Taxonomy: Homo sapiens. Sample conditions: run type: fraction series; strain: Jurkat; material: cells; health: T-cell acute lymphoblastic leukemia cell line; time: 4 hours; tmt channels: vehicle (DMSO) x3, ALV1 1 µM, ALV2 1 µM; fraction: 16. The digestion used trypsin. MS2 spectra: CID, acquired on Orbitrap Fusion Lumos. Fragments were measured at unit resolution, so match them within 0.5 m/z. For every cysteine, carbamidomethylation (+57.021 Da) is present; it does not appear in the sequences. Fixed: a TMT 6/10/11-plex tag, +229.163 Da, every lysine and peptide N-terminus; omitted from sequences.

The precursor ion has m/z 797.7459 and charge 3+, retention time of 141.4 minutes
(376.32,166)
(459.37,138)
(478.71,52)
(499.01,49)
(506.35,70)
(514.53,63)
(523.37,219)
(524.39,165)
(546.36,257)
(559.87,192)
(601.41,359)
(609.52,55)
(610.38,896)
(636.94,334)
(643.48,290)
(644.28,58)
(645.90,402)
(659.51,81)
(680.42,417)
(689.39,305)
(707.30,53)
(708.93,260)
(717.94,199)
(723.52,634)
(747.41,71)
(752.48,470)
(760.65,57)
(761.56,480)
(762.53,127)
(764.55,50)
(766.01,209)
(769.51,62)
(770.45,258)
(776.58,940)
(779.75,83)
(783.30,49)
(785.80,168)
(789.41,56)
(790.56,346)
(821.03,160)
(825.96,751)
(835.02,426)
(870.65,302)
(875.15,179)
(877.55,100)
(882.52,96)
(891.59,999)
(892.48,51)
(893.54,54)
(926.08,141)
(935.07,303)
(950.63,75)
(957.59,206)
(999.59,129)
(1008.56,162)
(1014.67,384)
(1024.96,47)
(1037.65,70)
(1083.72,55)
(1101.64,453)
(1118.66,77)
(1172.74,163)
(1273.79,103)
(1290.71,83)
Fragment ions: y1 +K = 376.32; y2 +M[Oxidation] = 523.37; y4 +LS = 723.52; y5 +F = 870.65; y6 +S = 957.59; y7 +G = 1014.67; y8 +S = 1101.64; y9 +A = 1172.74; y10 +T = 1273.79; y14++ = 875.15; y16++ +YH = 1024.96; b3 +LYH = 643.48; b4 +F = 790.56; b7 +PCA = 1118.66; b7++ = 559.87; b9 +TA = 1290.71; b9++ = 645.90; b10++ +S = 689.39; b11++ +G = 717.94; b12++ +S = 761.56; b13++ +F = 835.02; b14++ +L = 891.59; b15++ +S = 935.07; b16++ +M[Oxidation] = 1008.56; y8-H2O = 1083.72; b8-H2O++ = 601.41; b10-H2O++ = 680.42; b11-H2O++ = 708.93; b13-H2O++ = 825.96; b14-H2O++ = 882.52; b15-H2O++ = 926.08; b16-H2O++ = 999.59; y3 or b8++ = 610.38; b9-H2O++ or y10++ = 636.94; b12-H2O++ or y12++ = 752.48
Putative peptide: LYHFPCATASGSFLSM[Oxidation]K
Match probability: 99%
Close rivals: none
Modified residues: oxidation on M16 | Formula: C103[13C]8H169N23[15N]2O29S2 | Monoisotopic mass: 2390.2169 Da | Backbone bonds with an ion: 13 of 16 | Protein: Histone-lysine N-methyltransferase 2D (KMT2D, O14686)